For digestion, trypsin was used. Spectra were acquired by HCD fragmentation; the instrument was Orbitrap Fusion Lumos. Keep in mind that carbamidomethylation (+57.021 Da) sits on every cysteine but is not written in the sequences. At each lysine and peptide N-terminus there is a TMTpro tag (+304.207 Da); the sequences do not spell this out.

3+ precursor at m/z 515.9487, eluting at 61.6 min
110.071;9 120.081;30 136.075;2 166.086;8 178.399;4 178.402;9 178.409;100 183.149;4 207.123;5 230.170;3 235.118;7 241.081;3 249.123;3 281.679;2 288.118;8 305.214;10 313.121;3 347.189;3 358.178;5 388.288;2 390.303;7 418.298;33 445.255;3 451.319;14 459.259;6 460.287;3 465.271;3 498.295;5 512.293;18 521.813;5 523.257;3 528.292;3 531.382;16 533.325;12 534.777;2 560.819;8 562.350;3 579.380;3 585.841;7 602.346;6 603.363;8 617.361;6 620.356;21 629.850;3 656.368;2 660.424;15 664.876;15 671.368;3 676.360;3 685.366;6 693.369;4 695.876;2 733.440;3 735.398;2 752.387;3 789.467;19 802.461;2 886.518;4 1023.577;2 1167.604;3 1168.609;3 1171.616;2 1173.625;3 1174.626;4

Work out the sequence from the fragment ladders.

The precursor's neutral mass is 1544.824 Da, given m/z 515.9487 and charge 3+.

y-ion ladder, read starting at the C-terminus, from H2O plus a proton (19.018):
y1 166.086: +147.068 = F
y2 313.121: +147.035 = M(+15.99)
y4 523.257: +210.136 = a gap that could be L/I + P
The whole peptide (MH+) lies 1022.57 above the last y ion, matching an open gap

Starting from a proton (1.007), the b series reads from the N-terminus:
b1 418.298: +417.291 = L/I with the terminal +304.21
b2 531.382: +113.084 = L/I
b3 660.424: +129.042 = E
b4 789.467: +129.043 = E
b5 886.518: +97.051 = P
b6 1023.577: +137.059 = H

So far the sequence reads LLEEPH<gap 210.136>M[+15.9949]F, with masses in place of the unread parts. Leu and Ile weigh the same, so both are written L.

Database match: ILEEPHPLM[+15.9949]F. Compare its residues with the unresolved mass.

PL accounts for the 210.136 gap (calc. 210.137).
The peptide's calculated mass is 1544.823 Da.

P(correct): 0.99
Annotation: 166.086: y1, 313.121: y2, 523.257: y4, 418.298: b1, 531.382: b2, 660.424: b3, 789.467: b4, 886.518: b5, 1023.577: b6, 512.293: b6^2, 560.819: b7^2, 617.361: b8^2, 249.123: y2-64, 459.259: y4-64, 693.369: y6-64, 390.303: a1, 358.178: internal-PLM[+15.9949], 445.255: internal-PHPL, 110.071: imm(H), 120.081: imm(F), 305.214: cleaved tag